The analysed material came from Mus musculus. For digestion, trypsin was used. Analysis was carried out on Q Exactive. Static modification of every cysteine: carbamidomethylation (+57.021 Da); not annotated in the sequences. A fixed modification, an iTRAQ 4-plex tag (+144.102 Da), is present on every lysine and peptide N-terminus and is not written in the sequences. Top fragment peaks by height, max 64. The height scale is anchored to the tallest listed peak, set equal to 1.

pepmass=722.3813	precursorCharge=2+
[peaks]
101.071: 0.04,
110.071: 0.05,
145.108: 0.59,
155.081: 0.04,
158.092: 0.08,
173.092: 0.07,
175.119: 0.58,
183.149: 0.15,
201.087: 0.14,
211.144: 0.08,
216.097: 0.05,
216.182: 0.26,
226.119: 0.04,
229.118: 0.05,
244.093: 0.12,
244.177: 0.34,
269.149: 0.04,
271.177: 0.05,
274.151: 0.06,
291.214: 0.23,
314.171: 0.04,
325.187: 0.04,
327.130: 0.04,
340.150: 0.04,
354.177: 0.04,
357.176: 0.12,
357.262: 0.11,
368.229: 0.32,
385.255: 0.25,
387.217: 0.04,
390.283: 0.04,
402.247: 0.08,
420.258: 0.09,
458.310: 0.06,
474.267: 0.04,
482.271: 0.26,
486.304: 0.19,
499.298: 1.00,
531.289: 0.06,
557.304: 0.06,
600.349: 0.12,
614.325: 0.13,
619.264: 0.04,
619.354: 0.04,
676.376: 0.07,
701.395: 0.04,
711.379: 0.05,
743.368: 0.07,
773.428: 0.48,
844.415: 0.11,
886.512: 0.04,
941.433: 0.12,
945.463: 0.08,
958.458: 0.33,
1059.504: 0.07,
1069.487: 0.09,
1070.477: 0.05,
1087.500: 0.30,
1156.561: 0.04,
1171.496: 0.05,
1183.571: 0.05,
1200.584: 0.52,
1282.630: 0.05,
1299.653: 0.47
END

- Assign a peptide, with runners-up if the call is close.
  1) VLENTEDNPIR, probability 99%

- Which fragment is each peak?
  175.119 y1, 385.255 y3, 499.298 y4, 614.325 y5, 743.368 y6, 844.415 y7, 958.458 y8, 1087.500 y9, 1200.584 y10, 244.177 b1, 357.262 b2, 486.304 b3, 600.349 b4, 701.395 b5, 945.463 b7, 1059.504 b8, 1156.561 b9, 158.092 y1-NH3, 271.177 y2-NH3, 368.229 y3-NH3, 482.271 y4-NH3, 941.433 y8-NH3, 1069.487 y9-H2O, 1070.477 y9-NH3, 216.182 a1, 458.310 a3, 183.149 int PI-CO, 211.144 int PI, 216.097 int NT, 244.093 int EN, 325.187 int NPI, 327.130 int DNP, 357.176 int LEN, 145.108 intact tag